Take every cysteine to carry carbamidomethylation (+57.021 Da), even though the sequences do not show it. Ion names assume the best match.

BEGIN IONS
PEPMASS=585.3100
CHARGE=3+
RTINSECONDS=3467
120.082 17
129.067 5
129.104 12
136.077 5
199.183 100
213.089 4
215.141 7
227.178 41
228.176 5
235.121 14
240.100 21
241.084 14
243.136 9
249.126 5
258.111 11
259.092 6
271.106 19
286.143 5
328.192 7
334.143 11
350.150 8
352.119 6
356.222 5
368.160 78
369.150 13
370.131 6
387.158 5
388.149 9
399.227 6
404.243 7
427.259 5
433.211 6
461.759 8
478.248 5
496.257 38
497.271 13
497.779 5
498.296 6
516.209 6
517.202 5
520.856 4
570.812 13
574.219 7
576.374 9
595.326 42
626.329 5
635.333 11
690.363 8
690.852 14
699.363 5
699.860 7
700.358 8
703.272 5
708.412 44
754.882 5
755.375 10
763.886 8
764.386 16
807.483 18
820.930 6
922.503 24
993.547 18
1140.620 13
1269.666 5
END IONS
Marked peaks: 271.106 y2, 368.160 y3, 496.257 y4, 595.326 y5, 708.412 y6, 807.483 y7, 404.243 y7 2+, 922.503 y8, 461.759 y8 2+, 993.547 y9, 1140.620 y10, 570.812 y10 2+, 1269.666 y11, 635.333 y11 2+, 699.860 y12 2+, 227.178 b2, 356.222 b3, 350.150 y3-H2O, 478.248 y4-H2O, 626.329 y11-H2O 2+, 690.852 y12-H2O 2+, 755.375 y13-H2O 2+, 199.183 a2, 215.141 int(LE-CO), 235.121 int(PH), 243.136 int(LE), 286.143 int(ADV), 328.192 int(DVI), 334.143 int(FAD), 399.227 int(ADVI), 427.259 int(DVIV), 433.211 int(FADV), 120.082 F immonium, 700.358 y12 2+ M+1
Best match: LLEQ[+0.9840]EFADVIVKPHD
Confidence in the match: 65%
Also possible: LLEQEFADVIVKPHD at M+1 30%
Either deamidation, or the instrument picked a heavier isotope.
Taxon: Homo sapiens
Neutral mass: 1752.908 Da

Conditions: The biological source of the sample is Homo sapiens. Precursor fragmentation: HCD.